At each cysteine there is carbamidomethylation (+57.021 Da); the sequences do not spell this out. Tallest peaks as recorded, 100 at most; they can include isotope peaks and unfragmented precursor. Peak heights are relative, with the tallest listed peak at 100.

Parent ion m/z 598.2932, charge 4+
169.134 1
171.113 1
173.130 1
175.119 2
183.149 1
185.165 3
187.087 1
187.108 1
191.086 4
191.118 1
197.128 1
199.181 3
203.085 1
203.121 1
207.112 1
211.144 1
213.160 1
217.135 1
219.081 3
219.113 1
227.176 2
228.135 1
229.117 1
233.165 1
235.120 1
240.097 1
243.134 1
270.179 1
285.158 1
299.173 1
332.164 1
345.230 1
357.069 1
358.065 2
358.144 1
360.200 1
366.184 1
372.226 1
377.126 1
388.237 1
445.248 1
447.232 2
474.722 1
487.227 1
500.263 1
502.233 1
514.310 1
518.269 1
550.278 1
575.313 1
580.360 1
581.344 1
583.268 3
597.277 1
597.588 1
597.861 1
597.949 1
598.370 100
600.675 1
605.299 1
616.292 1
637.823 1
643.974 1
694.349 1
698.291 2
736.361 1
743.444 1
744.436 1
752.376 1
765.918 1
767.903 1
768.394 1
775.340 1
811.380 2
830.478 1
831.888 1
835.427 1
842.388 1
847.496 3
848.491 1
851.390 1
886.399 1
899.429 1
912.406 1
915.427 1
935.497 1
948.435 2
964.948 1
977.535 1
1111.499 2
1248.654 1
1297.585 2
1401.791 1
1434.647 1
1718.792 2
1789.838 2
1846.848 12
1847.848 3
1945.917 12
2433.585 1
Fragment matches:
m/z 171.113: internal-GL
m/z 175.119: y1
m/z 185.165: internal-IV-CO
m/z 191.086: a2
m/z 199.181: internal-II-CO
m/z 213.160: internal-IV
m/z 219.081: b2
m/z 227.176: internal-II
m/z 228.135: internal-LN
m/z 229.117: internal-LD
m/z 285.158: internal-GLN
m/z 299.173: internal-GAGL
m/z 332.164: b3
m/z 445.248: b4
m/z 474.722: y7 2+
m/z 583.268: y4
m/z 616.292: y15 3+
m/z 698.291: y5
m/z 811.380: y6
m/z 851.390: y13-NH3 2+
m/z 886.399: y14-H2O 2+
m/z 915.427: y15-NH3 2+
m/z 948.435: y7
m/z 964.948: y16-NH3 2+
m/z 1111.499: y8
m/z 1297.585: y9
m/z 1434.647: y10
m/z 1718.792: y13
m/z 1789.838: y14
m/z 1846.848: y15
m/z 1847.848: y15 M+1
m/z 1945.917: y16
Peptide call: SMIIVGAGLNHWYHLDMNYR (firm)
Mods: none | Calculated mass: 2389.1460 Da | Error: -1.0 ppm | Explained intensity: 33% | Cleavages seen: 14 of 19 | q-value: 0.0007 | Neutral mass: 2389.144 Da

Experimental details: Sample species: Enterobacter cloacae. Experimental condition: strain: ATCC 23355; material: cell lysate; extract: streptavidin enrichment of click-labelled proteins. Proteins were cut into peptides with trypsin. Data acquired on Q Exactive Plus. These are deconvoluted peaks, so an ion of higher charge, the precursor included, can appear at its 1+ m/z.